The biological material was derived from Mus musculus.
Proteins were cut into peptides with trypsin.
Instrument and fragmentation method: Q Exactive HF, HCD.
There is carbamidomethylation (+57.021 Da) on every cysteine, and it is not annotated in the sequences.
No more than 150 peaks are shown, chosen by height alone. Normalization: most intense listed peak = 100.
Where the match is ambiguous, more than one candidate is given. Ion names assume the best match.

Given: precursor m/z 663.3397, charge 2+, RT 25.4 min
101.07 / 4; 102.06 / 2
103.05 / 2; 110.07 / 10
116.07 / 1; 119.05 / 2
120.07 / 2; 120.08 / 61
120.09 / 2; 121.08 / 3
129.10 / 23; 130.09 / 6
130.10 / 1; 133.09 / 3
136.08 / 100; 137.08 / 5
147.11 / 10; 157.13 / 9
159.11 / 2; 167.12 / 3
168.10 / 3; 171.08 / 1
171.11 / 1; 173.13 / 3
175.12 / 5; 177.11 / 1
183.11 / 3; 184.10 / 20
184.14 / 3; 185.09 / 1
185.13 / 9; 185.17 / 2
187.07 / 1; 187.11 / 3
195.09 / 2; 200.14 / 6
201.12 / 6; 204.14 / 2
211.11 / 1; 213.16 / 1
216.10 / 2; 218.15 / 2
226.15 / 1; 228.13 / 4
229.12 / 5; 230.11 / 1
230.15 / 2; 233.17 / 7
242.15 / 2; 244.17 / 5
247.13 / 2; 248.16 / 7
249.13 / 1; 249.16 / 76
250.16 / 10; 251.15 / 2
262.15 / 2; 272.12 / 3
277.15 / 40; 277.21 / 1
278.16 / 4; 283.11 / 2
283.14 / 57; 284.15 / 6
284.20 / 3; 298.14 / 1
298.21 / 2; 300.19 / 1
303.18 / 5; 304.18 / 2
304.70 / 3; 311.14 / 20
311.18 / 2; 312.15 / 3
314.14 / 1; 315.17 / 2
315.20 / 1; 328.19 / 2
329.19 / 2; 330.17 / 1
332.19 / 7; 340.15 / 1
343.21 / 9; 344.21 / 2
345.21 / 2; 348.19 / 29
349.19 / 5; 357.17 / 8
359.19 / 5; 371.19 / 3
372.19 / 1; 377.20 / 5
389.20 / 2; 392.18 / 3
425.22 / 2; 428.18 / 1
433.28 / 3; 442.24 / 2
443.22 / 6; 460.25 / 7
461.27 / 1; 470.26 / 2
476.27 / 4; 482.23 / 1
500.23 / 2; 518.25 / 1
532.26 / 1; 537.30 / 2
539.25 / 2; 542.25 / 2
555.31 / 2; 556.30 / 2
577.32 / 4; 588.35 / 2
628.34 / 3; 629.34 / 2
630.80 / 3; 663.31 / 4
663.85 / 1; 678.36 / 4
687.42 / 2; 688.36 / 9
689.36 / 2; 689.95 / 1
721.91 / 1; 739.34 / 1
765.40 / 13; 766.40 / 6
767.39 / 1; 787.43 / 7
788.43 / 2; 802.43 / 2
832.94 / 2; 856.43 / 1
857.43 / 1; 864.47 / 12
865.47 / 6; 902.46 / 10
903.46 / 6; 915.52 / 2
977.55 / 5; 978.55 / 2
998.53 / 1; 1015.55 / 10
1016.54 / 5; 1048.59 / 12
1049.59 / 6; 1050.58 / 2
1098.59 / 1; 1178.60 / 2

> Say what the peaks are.
147.11 = y1 +K | 218.15 = y2 +A | 332.19 = y3 +N | 460.25 = y4 +Q | 688.36 = y5 +K[Succinyl] | 787.43 = y6 +V | 902.46 = y7 +D | 1015.55 = y8 +L | 1178.60 = y9 +Y | 311.14 = b2 +FY | 539.25 = b4 +LD | 129.10 = y1-H2O | 130.09 = y1-NH3 | 200.14 = y2-H2O | 201.12 = y2-NH3 | 315.17 = y3-NH3 | 442.24 = y4-H2O | 443.22 = y4-NH3 | 998.53 = y8-NH3 | 283.14 = a2 | 229.12 = LD internal | 249.16 = YL-CO internal | 277.15 = YL internal | 328.19 = VK[Succinyl] internal | 357.17 = K[Succinyl]Q internal | 392.18 = YLD internal | 556.30 = LDVK[Succinyl] internal | 101.07 = imm(Q) | 120.08 = imm(F) | 136.08 = imm(Y) | 121.08 = imm(F) M+1 | 130.10 = y1-H2O M+1 | 137.08 = imm(Y) M+1 | 250.16 = YL-CO internal M+1 | 278.16 = YL internal M+1 | 284.15 = a2 M+1 | 689.36 = y5 M+1 | 903.46 = y7 M+1 | 1016.54 = y8 M+1

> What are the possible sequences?
FYLDVK[Succinyl]QNAK
Posterior probability: 0.99

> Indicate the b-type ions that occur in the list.
b2 and b4.

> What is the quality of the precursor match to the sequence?
Error in ppm: -1.1 (calculated m/z 663.3404).

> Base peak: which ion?
Ion imm(Y) is the peak at m/z 136.08: the immonium ion of tyrosine.